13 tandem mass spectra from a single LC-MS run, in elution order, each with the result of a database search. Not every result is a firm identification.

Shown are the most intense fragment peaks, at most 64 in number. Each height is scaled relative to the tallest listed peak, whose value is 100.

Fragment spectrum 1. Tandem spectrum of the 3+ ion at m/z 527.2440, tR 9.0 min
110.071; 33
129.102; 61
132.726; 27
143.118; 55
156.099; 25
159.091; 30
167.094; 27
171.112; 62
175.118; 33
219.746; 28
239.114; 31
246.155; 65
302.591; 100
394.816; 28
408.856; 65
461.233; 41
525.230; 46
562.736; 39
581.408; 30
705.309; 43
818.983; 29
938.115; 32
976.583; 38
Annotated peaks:
* 110.071 = H immonium
* 143.118 = a2
* 159.091 = W immonium
* 171.112 = b2
* 175.118 = y1
* 246.155 = y2
* 562.736 = y10^2
* 705.309 = y12^2
Candidates, best first: {"AVVWAHNSHC[Carbamidomethyl]GDAR": 0.85, "other": 0.15}
Formula: C66H98N24O20S; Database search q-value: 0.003; Observed mass: 1578.710 Da; Residues whose order the peaks leave open: A1-V2, V3-W4, A5-D12

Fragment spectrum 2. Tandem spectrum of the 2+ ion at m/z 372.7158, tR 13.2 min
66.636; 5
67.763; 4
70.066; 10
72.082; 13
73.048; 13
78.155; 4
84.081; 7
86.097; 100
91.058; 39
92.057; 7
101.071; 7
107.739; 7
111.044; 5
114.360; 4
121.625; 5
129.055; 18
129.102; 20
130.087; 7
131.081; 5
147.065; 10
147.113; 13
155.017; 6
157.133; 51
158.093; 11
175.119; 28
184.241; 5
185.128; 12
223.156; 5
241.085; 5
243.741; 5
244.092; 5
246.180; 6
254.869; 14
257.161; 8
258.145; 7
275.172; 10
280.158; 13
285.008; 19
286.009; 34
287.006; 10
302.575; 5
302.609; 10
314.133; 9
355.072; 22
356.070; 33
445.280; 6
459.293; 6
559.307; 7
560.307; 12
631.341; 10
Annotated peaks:
* 70.066 = P immonium
* 84.081 = K-NH3 immonium
* 86.097 = L/I immonium
* 129.102 = y1-H2O
* 130.087 = y1-NH3
* 147.113 = y1
* 157.133 = a2
* 185.128 = b2
* 257.161 = y3-H2O
* 258.145 = y3-NH3
* 275.172 = y3
* 560.307 = y6
* 631.341 = y7
Candidates, best first: {"LATSPGAK": 0.60, "other": 0.40}
Observed mass: 743.417 Da

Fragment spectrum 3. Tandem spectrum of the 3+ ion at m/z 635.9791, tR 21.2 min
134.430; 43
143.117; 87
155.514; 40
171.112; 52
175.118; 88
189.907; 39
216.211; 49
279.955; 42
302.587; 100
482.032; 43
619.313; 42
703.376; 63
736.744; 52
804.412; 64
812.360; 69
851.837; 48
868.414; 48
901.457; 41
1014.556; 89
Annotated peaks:
* 143.117 = a2
* 171.112 = b2
* 175.118 = y1
* 703.376 = y7
* 804.412 = y8
* 868.414 = y15^2
Candidates, best first: {"GLIEDHHHYTGSELAAR": 0.90}
Formula: C82H124N26O27; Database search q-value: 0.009; Observed mass: 1904.915 Da; Residues whose order the peaks leave open: G1-L2, I3-Y9, G11-A16

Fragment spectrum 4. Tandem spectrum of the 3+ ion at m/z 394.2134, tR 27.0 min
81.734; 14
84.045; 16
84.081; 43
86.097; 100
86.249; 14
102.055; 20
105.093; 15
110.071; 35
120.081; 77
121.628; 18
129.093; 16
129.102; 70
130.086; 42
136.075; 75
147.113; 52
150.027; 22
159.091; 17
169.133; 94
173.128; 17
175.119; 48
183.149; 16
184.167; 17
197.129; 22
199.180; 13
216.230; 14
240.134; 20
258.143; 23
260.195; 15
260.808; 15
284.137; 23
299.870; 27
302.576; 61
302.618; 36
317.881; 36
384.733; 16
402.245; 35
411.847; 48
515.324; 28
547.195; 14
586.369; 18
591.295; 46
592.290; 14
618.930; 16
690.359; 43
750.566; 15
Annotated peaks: none made
Candidates, best first: not identified
Observed mass: 1179.618 Da

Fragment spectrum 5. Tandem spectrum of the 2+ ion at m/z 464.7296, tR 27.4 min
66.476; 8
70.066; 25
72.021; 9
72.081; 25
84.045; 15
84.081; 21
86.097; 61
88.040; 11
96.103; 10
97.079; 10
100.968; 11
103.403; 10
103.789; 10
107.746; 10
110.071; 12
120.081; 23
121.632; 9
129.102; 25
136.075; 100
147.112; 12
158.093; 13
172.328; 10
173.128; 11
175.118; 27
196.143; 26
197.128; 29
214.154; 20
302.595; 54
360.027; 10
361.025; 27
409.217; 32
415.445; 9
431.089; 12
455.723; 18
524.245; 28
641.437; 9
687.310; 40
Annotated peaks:
* 84.045 = Q-NH3 immonium
* 86.097 = L/I immonium
* 88.040 = D immonium
* 136.075 = Y immonium
* 158.093 = y1-NH3
* 175.118 = y1
* 214.154 = a2
* 409.217 = y3
* 455.723 = p-H2O^2
* 524.245 = y4
* 687.310 = y5
Candidates, best first: {"QLYDAYR": 0.80, "other": 0.20}
Observed mass: 927.445 Da

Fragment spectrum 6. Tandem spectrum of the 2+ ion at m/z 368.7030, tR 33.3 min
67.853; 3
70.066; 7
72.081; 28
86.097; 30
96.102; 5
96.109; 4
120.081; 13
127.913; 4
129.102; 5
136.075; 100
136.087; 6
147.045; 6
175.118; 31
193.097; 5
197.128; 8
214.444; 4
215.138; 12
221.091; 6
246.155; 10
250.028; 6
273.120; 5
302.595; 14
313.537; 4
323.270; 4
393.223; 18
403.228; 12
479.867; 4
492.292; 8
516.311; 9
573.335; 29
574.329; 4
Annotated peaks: none made
Candidates, best first: no confident match
Observed mass: 735.391 Da

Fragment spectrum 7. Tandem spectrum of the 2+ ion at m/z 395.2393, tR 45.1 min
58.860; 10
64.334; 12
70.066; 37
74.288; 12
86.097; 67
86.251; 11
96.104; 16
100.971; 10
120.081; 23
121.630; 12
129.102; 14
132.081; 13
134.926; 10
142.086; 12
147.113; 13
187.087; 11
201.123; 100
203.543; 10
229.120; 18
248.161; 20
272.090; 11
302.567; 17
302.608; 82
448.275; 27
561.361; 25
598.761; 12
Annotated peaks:
* 86.097 = L/I immonium
* 129.102 = y1-H2O
* 147.113 = y1
* 201.123 = a2
* 229.120 = b2
* 248.161 = y2
* 448.275 = y4
* 561.361 = y5
Candidates, best first: {"DLISITK": 0.70, "other": 0.30}
Observed mass: 788.464 Da

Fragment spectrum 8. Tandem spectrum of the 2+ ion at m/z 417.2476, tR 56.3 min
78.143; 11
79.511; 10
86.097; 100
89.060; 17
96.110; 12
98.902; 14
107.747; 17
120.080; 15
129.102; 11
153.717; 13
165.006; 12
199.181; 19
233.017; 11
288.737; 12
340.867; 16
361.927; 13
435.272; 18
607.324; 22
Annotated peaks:
* 86.097 = L/I immonium
* 120.080 = F immonium
* 199.181 = a2
* 435.272 = y3
* 607.324 = y5
Candidates, best first: {"LLGDFIR": 0.30, "other": 0.70}
Observed mass: 832.481 Da

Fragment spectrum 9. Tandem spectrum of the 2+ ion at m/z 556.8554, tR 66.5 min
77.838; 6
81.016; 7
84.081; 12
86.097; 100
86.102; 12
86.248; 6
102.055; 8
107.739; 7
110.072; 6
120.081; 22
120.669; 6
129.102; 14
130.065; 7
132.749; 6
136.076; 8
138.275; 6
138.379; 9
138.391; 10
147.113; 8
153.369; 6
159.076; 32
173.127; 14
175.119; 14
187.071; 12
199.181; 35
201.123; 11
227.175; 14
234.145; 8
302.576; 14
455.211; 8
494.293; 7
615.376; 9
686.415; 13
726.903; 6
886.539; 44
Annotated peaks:
* 86.097 = L/I immonium
* 102.055 = E immonium
* 173.127 = internal IS-CO
* 175.119 = y1
* 199.181 = a2
* 201.123 = internal IS
* 227.175 = b2
* 615.376 = y5
* 686.415 = y6
* 886.539 = y8
Candidates, best first: {"IISLALEVVR": 0.75, "other": 0.25}
Observed mass: 1111.696 Da

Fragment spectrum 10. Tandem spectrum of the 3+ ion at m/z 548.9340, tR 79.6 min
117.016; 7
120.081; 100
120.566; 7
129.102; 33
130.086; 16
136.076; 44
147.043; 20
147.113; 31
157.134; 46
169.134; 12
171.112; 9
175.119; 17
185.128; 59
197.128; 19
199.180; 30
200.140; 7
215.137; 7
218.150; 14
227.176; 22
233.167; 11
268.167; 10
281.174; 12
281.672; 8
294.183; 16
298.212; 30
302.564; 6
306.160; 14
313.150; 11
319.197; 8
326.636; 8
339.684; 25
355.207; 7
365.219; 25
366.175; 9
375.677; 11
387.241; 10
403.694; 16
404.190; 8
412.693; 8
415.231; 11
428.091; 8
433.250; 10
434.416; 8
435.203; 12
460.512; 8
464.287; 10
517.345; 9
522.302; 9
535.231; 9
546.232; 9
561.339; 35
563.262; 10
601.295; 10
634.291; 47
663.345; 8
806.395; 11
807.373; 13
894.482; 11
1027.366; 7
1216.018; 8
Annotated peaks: none made
Candidates, best first: not identified
Observed mass: 1643.780 Da

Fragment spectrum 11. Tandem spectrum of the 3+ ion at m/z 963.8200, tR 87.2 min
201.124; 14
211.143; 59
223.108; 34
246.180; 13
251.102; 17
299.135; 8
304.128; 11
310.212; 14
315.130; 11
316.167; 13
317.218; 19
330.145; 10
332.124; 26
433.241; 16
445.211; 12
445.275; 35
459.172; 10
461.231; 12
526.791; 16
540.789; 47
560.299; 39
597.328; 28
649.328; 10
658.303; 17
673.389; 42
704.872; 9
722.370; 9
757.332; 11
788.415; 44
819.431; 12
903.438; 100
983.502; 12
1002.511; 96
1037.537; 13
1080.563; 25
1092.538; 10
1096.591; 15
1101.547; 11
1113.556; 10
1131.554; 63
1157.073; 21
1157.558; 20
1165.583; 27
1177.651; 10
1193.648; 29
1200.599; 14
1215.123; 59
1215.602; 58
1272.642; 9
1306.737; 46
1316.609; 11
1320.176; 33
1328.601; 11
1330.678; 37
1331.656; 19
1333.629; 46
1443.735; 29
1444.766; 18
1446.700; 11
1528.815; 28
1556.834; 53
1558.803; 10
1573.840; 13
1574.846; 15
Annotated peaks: none made
Candidates, best first: unassigned
Observed mass: 2888.438 Da

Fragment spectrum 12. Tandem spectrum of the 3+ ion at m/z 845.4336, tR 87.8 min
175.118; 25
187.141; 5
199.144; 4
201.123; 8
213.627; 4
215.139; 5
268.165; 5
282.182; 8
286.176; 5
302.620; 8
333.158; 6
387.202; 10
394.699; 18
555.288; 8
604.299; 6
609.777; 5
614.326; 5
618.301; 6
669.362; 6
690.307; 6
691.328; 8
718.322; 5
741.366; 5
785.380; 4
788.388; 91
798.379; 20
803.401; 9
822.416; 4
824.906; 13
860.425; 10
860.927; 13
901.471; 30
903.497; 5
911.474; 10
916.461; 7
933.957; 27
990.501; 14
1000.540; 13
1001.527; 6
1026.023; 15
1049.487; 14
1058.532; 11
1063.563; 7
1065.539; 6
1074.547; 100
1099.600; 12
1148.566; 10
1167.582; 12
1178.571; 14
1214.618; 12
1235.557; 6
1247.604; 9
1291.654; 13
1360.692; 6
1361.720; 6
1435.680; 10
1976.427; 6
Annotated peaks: none made
Candidates, best first: unidentified
Observed mass: 2533.279 Da

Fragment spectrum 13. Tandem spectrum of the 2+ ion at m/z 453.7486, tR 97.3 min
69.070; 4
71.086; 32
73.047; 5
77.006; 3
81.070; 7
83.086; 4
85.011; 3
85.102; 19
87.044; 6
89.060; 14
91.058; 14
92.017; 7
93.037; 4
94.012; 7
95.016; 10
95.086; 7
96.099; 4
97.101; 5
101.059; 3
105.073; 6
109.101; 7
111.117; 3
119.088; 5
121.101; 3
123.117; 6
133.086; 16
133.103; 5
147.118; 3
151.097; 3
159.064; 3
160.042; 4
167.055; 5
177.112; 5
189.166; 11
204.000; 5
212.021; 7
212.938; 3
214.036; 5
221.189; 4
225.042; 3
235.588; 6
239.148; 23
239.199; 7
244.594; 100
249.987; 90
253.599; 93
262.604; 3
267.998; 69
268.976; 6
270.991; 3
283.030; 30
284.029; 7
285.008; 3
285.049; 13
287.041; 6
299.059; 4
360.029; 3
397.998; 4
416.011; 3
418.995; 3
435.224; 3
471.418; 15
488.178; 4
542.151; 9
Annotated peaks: none made
Candidates, best first: no confident match
Observed mass: 905.483 Da

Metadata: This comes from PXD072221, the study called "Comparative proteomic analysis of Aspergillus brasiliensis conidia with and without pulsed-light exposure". Sample source (organism): Aspergillus brasiliensis CBS 101740. Recorded for this sample: strain: CBS 101740; material: conidia; treatment: untreated control; dose: 0 J/cm2. Digestion of the proteins employed trypsin. The instrument in this experiment was Q Exactive HF.